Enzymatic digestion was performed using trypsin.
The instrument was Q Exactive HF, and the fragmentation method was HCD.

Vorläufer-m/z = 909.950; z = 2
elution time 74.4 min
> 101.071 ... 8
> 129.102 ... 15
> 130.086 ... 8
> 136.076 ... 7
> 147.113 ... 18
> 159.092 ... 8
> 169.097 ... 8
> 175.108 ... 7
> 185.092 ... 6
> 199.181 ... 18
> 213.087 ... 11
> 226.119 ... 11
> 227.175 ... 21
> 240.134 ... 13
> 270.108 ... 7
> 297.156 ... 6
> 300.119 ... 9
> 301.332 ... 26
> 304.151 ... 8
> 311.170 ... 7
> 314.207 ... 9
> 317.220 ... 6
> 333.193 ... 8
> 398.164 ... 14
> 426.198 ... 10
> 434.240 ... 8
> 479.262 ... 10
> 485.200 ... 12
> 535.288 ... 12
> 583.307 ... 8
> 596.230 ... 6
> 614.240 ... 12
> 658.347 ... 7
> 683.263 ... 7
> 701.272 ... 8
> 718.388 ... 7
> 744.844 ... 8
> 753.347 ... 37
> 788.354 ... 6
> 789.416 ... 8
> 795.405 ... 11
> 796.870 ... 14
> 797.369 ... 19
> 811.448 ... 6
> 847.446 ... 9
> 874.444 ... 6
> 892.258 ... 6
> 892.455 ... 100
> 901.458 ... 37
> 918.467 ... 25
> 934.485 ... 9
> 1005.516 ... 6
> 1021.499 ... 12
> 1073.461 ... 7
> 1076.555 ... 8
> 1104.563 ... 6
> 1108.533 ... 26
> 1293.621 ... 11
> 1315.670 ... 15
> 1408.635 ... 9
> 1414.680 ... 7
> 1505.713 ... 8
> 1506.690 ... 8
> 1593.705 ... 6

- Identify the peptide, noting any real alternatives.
  LLSPDGQSEPPYTTWK 99%

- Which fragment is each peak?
  147.113  y1
333.193  y2
434.240  y3
535.288  y4
795.405  y6
892.455  y7
1021.499  y8
1108.533  y9
1293.621  y11
1408.635  y12
753.347  y13²⁺
796.870  y14²⁺
227.175  b2
314.207  b3
583.307  b6
129.102  y1-H2O
130.086  y1-NH3
874.444  y7-H2O
788.354  y14-NH3²⁺
199.181  a2
185.092  int SP
213.087  int PD
270.108  int PDG
300.119  int SPD
398.164  int PDGQ
485.200  int PDGQS
614.240  int PDGQSE
101.071  Imm-Q
136.076  Imm-Y
159.092  Imm-W
797.369  y14²⁺ M+1

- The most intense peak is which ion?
  The m/z 892.455 peak is y7, meaning the last 7 residues (PPYTTWK), charge 1+.

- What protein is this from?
  Nocturnin (Noct, O35710), residues 348 to 363.